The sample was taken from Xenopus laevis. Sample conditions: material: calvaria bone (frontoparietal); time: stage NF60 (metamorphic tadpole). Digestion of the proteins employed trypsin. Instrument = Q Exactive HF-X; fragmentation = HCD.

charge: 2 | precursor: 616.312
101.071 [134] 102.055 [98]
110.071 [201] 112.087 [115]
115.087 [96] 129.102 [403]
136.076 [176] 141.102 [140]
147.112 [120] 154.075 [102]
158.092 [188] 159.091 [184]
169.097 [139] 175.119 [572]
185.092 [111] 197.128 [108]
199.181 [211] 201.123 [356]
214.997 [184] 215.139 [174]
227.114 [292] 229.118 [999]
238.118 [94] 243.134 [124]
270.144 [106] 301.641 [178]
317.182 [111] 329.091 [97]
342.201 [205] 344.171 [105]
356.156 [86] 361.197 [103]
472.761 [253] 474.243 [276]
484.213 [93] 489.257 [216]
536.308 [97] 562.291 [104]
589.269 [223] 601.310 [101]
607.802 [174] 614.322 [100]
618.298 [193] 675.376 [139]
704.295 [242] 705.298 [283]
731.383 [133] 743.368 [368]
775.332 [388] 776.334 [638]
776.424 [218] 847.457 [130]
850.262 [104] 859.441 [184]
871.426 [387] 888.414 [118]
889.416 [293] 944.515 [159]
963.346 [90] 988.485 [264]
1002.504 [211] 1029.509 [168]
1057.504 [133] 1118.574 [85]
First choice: SREQIEQWR, 99%
Theoretical neutral mass: 1230.6105 Da; Share of listed intensity explained: 33%; Bonds covered: 7 of 8; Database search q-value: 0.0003; Order taken from the database: S1-R2
Labelled peaks: y1 175.119; y2 361.197; y3 489.257; y4 618.298; y5 731.383; y6 859.441; y7 988.485; b5 614.322; b6 743.368; b7 871.426; b8 1057.504; y1-NH3 158.092; y2-NH3 344.171; b2-NH3 227.114; b3-NH3 356.156; b4-NH3 484.213; a8 1029.509; precursor-NH3²⁺ 607.802; imm(Q) 101.071; imm(E) 102.055; imm(R-NH3) 112.087; imm(W) 159.091